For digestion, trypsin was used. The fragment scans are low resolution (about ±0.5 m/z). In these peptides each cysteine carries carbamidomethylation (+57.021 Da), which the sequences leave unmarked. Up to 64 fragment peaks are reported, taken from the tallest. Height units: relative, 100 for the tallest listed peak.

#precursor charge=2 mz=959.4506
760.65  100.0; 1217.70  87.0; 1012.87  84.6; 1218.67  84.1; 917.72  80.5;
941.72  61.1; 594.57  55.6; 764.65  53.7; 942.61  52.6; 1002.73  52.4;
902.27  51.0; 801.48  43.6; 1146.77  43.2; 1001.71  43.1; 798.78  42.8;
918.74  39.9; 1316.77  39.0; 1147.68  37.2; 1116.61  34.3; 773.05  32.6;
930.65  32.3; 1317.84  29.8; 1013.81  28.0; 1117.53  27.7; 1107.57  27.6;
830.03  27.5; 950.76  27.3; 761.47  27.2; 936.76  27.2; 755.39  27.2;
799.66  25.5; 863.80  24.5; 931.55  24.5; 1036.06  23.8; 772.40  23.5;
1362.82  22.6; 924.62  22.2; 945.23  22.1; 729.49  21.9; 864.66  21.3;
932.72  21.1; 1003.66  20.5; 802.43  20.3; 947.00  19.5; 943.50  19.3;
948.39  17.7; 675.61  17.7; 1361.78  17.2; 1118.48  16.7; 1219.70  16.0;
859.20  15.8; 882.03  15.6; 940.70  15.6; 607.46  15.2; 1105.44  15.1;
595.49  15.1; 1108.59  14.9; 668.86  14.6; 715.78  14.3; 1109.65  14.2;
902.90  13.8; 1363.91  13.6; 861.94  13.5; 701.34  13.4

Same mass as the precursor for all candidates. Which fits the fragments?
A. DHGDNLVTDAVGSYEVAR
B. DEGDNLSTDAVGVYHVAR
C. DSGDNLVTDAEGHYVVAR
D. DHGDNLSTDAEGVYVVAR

C fits best. For the b and y ions, the match counts are 1 for A, 5 for B, 13 for C and 2 for D.

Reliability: 99%
Peak identities:
- y11, 1217.70
- y11+i, 1218.67
- y17(2+), 902.27
- y7, 801.48
- y9, 1001.71
- y12, 1316.77
- y10, 1116.61
- y8, 930.65
- y12+i, 1317.84
- y15(2+), 830.03
- p-H2O(2+), 950.76
- y8+i, 931.55
- b8, 802.43
- y5, 607.46
- b7, 701.34